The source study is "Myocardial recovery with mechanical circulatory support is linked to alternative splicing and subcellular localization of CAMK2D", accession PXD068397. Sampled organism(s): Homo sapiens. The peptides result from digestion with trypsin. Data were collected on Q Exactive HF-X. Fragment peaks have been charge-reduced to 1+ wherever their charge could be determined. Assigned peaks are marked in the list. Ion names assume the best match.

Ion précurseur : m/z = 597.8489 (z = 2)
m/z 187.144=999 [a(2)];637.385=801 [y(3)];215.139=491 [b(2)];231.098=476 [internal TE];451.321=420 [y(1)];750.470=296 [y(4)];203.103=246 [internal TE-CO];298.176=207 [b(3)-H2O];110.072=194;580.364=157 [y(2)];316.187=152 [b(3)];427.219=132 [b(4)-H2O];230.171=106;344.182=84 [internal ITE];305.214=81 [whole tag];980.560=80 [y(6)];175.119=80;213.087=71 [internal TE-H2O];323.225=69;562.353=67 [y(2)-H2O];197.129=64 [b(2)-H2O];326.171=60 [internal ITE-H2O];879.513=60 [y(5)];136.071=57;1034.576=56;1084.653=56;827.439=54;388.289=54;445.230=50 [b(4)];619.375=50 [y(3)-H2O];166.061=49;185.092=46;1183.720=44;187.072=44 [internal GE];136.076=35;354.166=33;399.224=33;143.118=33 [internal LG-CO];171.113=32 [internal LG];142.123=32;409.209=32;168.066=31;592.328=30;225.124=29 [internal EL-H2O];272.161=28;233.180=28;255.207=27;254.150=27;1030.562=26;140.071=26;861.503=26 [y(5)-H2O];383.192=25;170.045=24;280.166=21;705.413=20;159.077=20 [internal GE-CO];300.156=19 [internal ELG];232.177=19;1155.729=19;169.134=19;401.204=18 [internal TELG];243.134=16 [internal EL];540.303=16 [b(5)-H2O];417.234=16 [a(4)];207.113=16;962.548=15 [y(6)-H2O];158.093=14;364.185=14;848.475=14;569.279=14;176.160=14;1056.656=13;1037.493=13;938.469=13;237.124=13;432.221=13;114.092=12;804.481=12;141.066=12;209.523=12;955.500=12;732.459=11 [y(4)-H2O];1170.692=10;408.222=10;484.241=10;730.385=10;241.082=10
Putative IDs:
  TITELGEK[TMTpro] - very high, 99%
Monoisotopic mass: 1193.6828 Da
Bonds covered: 6 of 7
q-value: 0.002
Taxon: Homo sapiens
Residues whose order the peaks leave open: T1-I2